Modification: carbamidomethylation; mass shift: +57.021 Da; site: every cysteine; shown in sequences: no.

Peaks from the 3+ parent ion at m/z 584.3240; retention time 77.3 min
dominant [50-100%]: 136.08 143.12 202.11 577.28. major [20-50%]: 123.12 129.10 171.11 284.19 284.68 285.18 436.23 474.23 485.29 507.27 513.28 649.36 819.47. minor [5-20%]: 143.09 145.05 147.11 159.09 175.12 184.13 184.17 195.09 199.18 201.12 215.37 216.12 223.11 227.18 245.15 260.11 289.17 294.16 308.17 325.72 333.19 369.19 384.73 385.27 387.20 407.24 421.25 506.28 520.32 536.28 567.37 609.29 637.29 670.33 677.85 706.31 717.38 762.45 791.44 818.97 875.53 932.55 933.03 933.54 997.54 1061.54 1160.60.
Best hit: GLILGHVELLEPM[Oxidation]WK - confident, 99%
Chemical formula: C82H131N19O21S | Calculated monoisotopic mass: 1749.9488 Da | Intensity explained: 31% | Bonds covered: 9 of 14 | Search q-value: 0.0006 | Measured neutral mass: 1749.950 Da | Order taken from the database: G1-L2, G5-H6, L10-E11, P12-M13
Identified fragments:
mz,ion
129.10,y1-H2O
143.12,a2
147.11,y1
159.09,Imm-W
171.11,b2
294.16,GHV internal
308.17,LGH internal
333.19,y2
407.24,LGHV internal
421.25,ILGH internal
513.28,y4-CH4SO
577.28,y4
677.85,y11(2+)
819.47,b8
932.55,b9
997.54,y8-CH4SO
1061.54,y8
1160.60,y9

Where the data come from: Sampled organism(s): Ectocarpus siliculosus. Sample conditions: strain: Ec32; material: histones from isolated nuclei; extract: acid-extracted histones, SDS-PAGE gel band, protease digest. Digestion protease: trypsin. The measurements used Q Exactive HF-X as the mass spectrometer and HCD for fragmentation.